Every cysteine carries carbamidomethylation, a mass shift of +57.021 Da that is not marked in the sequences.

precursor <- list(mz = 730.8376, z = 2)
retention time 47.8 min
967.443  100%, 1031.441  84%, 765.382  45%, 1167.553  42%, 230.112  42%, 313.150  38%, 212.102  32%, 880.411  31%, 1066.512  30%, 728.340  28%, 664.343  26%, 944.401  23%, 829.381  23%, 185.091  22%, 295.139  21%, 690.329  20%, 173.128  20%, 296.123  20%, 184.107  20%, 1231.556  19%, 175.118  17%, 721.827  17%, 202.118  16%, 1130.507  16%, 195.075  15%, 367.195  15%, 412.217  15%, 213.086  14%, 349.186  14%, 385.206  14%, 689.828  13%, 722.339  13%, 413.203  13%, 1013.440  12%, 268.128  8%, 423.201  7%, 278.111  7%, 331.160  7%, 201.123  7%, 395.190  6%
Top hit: QTTVSDTGTFTM[Oxidation]R
Assignment confidence: very high
Runners-up: none found
PTMs: oxidation on M12
Formula: C59H97N17O24S
Calculated monoisotopic mass: 1459.6613 Da
Precursor error: -0.5 ppm
Backbone bonds with an ion: 8 of 12
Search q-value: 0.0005
Observed mass: 1459.661 Da
Fragment ions:
967.443  100% "y9-CH4SO", 1031.441  84% "y9", 765.382  45% "y7-CH4SO", 1167.553  42% "y11-CH4SO", 230.112  42% "b2", 313.150  38% "b3-H2O", 212.102  32% "b2-H2O", 880.411  31% "y8-CH4SO", 1066.512  30% "y10-CH4SO", 728.340  28% "y6", 664.343  26% "?", 944.401  23% "y8", 829.381  23% "y7", 185.091  22% "?", 295.139  21% "?", 690.329  20% "?", 173.128  20% "internal-TV-CO", 296.123  20% "?", 184.107  20% "?", 1231.556  19% "y11", 175.118  17% "y1", 721.827  17% "precursor-H2O 2+", 202.118  16% "a2", 1130.507  16% "y10", 195.075  15% "?", 367.195  15% "?", 412.217  15% "b4-H2O", 213.086  14% "b2-NH3", 349.186  14% "?", 385.206  14% "?", 689.828  13% "?", 722.339  13% "?", 413.203  13% "b4-NH3", 1013.440  12% "y9-H2O", 268.128  8% "?", 423.201  7% "y3", 278.111  7% "?", 331.160  7% "b3", 201.123  7% "internal-TV", 395.190  6% "?"

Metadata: Digestion was done with trypsin. Acquired on Q Exactive with HCD.